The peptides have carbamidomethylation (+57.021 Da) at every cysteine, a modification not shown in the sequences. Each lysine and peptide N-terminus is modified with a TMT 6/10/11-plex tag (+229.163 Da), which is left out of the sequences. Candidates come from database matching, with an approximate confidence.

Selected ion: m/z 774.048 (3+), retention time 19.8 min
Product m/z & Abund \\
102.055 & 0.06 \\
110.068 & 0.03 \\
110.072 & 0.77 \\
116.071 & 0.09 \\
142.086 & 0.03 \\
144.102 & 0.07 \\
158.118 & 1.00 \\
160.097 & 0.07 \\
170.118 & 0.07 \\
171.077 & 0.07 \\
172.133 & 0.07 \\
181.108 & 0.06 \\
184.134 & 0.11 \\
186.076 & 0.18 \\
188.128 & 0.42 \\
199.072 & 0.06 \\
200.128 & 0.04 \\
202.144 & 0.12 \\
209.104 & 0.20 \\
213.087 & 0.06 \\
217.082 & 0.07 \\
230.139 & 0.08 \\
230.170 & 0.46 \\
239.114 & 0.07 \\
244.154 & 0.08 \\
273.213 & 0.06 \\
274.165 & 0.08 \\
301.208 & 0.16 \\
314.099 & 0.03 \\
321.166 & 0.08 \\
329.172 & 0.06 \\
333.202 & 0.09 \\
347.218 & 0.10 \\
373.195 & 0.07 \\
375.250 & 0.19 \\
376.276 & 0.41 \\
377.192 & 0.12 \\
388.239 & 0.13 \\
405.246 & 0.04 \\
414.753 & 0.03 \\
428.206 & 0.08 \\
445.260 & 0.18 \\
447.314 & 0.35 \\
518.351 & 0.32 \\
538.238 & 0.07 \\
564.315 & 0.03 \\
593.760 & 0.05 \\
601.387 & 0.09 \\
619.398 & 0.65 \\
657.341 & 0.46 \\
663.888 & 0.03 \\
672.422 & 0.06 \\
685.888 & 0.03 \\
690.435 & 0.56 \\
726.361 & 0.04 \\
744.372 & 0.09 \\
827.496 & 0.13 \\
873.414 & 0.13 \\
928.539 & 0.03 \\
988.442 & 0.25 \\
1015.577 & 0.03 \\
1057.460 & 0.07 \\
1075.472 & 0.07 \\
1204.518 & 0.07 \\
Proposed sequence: ASGPDSEN(deam)SETSTHATAAK
Probability: 99%
Formula: C89[13C]8H156N24[15N]2O39
Calculated mass: 2319.1232 Da
Intensity explained: 63%
Bond coverage: 17 of 18
Measured neutral mass: 2319.122 Da
Fragment ions: imm E at 102.055; imm H at 110.072; int HA-28 at 181.108; int SE-18 at 199.072; int HA at 209.104; int PD at 213.087; int SE at 217.082; cleaved tag at 230.170; int TH at 239.114; a1 at 273.213; b1 at 301.208; y1 at 376.276; b2 at 388.239; y6-18^2 at 405.246; b3 at 445.260; y2 at 447.314; y3 at 518.351; y4-18 at 601.387; y4 at 619.398; b5 at 657.341; y5-18 at 672.422; y5 at 690.435; b6-18 at 726.361; b6 at 744.372; y6 at 827.496; b7 at 873.414; y7 at 928.539; b8 at 988.442; y8 at 1015.577; b9-18 at 1057.460; b9 at 1075.472; b10 at 1204.518

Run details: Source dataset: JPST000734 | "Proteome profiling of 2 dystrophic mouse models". The material is from Mus musculus. enzyme=trypsin. Measured on Q Exactive (HCD).